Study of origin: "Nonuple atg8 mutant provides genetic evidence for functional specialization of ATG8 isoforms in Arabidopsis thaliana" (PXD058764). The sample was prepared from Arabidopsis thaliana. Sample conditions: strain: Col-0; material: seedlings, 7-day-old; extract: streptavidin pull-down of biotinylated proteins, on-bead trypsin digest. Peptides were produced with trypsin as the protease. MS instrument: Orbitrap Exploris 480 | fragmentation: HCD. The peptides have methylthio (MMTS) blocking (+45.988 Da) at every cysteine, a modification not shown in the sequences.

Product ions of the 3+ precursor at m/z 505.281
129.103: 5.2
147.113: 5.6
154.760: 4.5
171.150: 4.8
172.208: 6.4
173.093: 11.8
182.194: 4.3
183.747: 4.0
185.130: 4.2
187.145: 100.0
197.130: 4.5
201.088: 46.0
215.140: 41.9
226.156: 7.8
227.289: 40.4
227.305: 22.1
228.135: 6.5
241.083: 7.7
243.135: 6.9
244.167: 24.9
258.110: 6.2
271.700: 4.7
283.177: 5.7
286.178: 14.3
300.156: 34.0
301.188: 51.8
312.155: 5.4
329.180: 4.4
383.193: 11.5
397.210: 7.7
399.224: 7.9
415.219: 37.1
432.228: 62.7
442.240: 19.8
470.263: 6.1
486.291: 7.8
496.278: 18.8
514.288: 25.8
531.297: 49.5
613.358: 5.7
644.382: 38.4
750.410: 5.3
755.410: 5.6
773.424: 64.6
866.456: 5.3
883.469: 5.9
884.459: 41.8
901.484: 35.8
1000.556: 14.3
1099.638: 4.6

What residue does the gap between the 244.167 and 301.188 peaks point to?
The peaks are 57.021 apart, matching glycine (G) with residue mass 57.021.

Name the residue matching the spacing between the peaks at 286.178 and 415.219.
Gap: 129.041 | Match: glutamate (E) | Residue mass: 129.043

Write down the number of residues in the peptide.
It has 14 residues.

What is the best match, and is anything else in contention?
{"TIAEVVQELVMGPK": "99%"}

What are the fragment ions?
129.103 y1-H2O
147.113 y1
173.093 internal-AE-CO
185.130 internal-IA
187.145 a2
197.130 b2-H2O
201.088 internal-AE
215.140 b2
226.156 y2-H2O
228.135 internal-VQ
243.135 internal-EL
244.167 y2
258.110 internal-QE
283.177 y3-H2O
286.178 b3
300.156 internal-AEV
301.188 y3
397.210 b4-H2O
399.224 internal-AEVV
415.219 b4
432.228 y4
442.240 y8-H2O 2+
470.263 internal-VQEL
486.291 a5
496.278 b5-H2O
514.288 b5
531.297 y5
613.358 b6
644.382 y6
755.410 y7-H2O
773.424 y7
883.469 y8-H2O
884.459 y8-NH3
901.484 y8
1000.556 y9

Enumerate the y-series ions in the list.
y1, y2, y3, y4, y5, y6, y7, y8 and y9.

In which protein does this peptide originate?
Serine/threonine-protein kinase VPS15 (VPS15, Q9M0E5), residues 611 to 624; the same sequence is also encoded elsewhere (other genes: 3).